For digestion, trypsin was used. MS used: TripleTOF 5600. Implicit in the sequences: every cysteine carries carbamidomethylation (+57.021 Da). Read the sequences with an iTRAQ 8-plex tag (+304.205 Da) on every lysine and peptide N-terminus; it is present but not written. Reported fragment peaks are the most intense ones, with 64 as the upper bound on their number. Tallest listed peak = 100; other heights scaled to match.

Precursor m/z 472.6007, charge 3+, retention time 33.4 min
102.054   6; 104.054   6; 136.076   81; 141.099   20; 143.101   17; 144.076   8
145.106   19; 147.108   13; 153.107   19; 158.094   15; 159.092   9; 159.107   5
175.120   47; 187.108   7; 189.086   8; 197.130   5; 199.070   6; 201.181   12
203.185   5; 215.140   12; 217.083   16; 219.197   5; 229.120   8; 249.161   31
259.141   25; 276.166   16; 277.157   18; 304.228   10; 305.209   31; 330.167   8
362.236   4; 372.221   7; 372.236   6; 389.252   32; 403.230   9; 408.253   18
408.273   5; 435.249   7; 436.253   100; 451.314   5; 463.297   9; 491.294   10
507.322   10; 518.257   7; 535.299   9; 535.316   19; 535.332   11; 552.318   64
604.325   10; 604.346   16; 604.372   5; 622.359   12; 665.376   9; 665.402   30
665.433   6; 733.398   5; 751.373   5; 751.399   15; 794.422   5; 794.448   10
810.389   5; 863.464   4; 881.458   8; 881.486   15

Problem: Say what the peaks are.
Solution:
Imm-E 102.05
Imm-M 104.05
Imm-Y 136.08
y1-NH3 158.09
y1 175.12
internal VS 187.11
internal LT-H2O 197.13
internal LT 215.14
internal SE 217.08
internal IY-CO 249.16
y2-NH3 259.14
y2 276.17
internal IY 277.16
internal SEI 330.17
y3-NH3 372.22
y3 389.25
a1 408.25
b1 436.25
a2 507.32
y4-NH3 535.30
b2 535.32
y4 552.32
b3-H2O 604.35
b3 622.36
y5 665.40
b4-H2O 733.40
b4 751.40
y6 794.45
y7-H2O 863.46
y7 881.49

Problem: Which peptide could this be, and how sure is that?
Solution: MVSEIYLTR, firm

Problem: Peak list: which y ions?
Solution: y1, y2, y3, y4, y5, y6 and y7.

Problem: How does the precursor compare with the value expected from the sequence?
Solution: The error is +0.4 ppm relative to the theoretical m/z of 472.6005.

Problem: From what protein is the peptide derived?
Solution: Sema domain-containing protein (PLXNA4, A0ABI7WJN8), residues 1711 to 1719; it is shared, with other genes numbering 3.

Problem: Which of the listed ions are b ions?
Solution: b1, b2, b3 and b4.